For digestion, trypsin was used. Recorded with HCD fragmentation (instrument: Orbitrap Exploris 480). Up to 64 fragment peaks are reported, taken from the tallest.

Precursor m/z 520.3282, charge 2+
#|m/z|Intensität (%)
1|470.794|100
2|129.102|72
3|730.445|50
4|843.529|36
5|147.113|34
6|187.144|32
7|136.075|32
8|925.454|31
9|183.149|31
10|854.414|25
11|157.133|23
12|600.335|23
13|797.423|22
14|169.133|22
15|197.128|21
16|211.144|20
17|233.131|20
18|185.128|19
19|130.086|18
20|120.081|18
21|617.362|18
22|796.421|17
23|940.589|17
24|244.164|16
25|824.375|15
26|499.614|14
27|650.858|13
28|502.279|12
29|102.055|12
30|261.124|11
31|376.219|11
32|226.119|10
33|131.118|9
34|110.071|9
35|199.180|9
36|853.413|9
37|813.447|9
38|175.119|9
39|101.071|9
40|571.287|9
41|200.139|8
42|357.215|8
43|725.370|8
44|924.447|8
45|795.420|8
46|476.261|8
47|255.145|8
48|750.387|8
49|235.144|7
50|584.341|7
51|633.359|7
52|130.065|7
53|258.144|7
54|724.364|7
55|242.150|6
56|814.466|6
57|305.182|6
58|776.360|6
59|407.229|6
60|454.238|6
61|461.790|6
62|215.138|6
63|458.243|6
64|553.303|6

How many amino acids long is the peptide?
Length: 9 residues.

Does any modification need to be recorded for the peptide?
No modification to report.

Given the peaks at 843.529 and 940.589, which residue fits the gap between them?
The residue matching the gap of 97.060 is proline (P), residue mass 97.053.

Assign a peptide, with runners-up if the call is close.
1. VPIINDKIK | 99%

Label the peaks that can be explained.
y_8(2+) = 470.794 | y_1-H2O = 129.102 | y_6 = 730.445 | y_7 = 843.529 | y_1 = 147.113 | y_5-NH3 = 600.335 | a_2 = 169.133 | b_2 = 197.128 | y_1-NH3 = 130.086 | y_5 = 617.362 | y_8 = 940.589 | y_6-NH3(2+) = 357.215 | y_8-H2O(2+) = 461.790

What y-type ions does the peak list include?
y1, y5, y6, y7 and y8.

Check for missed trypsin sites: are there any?
Number missed: 1, directly after K7.

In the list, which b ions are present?
b2.

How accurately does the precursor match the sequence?
The calculated m/z comes out at 520.3291, for an error of -1.8 ppm.